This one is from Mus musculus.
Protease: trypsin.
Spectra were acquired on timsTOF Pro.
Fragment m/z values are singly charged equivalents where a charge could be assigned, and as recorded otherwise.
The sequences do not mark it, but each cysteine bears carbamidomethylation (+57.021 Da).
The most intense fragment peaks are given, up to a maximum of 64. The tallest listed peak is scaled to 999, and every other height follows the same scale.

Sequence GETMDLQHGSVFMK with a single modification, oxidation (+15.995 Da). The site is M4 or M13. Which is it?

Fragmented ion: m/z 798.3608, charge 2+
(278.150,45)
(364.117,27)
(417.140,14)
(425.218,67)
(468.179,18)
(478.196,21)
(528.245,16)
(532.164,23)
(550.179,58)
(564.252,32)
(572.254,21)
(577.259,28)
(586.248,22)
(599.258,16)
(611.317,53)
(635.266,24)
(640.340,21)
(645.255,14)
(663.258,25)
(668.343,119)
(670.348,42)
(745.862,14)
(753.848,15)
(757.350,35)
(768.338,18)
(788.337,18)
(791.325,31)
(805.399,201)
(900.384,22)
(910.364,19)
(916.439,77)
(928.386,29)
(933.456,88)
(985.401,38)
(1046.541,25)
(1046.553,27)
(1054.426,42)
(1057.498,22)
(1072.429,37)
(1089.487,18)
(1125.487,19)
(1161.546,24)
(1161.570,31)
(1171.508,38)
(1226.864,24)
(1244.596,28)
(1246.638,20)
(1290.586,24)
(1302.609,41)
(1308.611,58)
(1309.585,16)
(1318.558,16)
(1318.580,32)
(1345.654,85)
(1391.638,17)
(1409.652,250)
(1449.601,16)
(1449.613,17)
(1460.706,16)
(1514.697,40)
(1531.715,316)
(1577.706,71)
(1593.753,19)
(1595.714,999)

The peptide is GETM[+15.9949]DLQHGSVFMK, with the modification on M4. Take y6 at 668.343, y7 at 805.399 and y8 at 933.456: this evidence fits M4 and not M13.

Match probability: 99%
Matched peaks: 1595.714 prec, 1409.652 y12, 805.399 y7, 668.343 y6, 933.456 y8, 1345.654 y12-CH4SO, 916.439 y8-NH3, 425.218 y3, 1308.611 y11, 550.179 b5, 611.317 y5, 278.150 y2, 1054.426 b10-H2O, 1171.508 b11, 985.401 b9, 1072.429 b10, 1318.580 b12, 791.325 b7, 1161.570 y10, 928.386 b8, 577.259 b11-H2O 2+, 364.117 int TM[+15.9949]D, 1046.541 y9, 663.258 b6, 1290.586 y11-H2O, 635.266 a6, 532.164 b5-H2O, 900.384 a8, 586.248 b11 2+, 910.364 b8-H2O, 1449.613 b13, 1391.638 y12-H2O, 417.140 b4-H2O, 645.255 b6-H2O